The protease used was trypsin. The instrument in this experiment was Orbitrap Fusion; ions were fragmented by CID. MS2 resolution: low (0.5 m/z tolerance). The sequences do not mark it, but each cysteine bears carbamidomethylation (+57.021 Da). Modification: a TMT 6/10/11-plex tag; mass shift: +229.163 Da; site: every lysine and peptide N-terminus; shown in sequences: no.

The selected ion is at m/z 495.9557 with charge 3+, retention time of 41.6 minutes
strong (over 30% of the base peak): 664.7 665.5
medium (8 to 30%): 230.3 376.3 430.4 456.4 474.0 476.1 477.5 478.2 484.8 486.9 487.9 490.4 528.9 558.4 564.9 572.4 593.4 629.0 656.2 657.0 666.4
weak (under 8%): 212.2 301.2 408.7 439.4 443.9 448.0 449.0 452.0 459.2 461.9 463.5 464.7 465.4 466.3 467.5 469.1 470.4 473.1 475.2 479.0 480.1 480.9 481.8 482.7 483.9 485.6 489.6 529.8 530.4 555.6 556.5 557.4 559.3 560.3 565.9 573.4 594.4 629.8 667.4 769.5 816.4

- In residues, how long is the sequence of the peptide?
  A total of 10 residues.

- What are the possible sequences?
    AEGAPNQGRK (99%)

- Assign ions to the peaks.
  376.3 = y1, 528.9 = y8++, 593.4 = y9++, 301.2 = b1, 430.4 = b2, 558.4 = b4, 769.5 = b6, 478.2 = b8++, 572.4 = y3-NH3, 490.4 = precursor-H2O+++, 559.3 = b4 13C, 573.4 = y3-NH3 13C